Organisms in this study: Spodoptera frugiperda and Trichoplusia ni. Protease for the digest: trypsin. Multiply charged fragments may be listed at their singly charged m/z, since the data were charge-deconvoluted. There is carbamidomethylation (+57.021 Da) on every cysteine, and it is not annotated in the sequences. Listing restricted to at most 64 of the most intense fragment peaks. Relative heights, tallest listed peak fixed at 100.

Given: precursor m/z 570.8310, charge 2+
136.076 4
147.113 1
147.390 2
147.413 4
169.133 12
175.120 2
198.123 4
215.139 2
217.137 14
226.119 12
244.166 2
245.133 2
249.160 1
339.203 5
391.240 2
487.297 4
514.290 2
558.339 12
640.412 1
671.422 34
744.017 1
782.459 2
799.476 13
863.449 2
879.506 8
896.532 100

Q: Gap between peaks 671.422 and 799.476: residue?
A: It works out to 128.054, which fits glutamine (Q) (residue mass 128.059).

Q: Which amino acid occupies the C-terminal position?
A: Arginine (R)

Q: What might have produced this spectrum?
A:
#1 IMPQLAQALR (prob. 0.99)

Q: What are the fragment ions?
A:
896.532	y8
671.422	y6
217.137	a2
799.476	y7
558.339	y5
226.119	internal-PQ
879.506	y8-NH3
339.203	internal-PQL
198.123	internal-PQ-CO
487.297	y4
245.133	b2
175.120	y1
514.290	y9++
782.459	y7-NH3

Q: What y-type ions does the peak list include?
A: y1, y4, y5, y6, y7, y8 and y9.

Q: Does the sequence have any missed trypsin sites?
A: No site was missed.

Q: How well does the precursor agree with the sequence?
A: Error in ppm: -0.9 (calculated m/z 570.8315).

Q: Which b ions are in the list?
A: b2.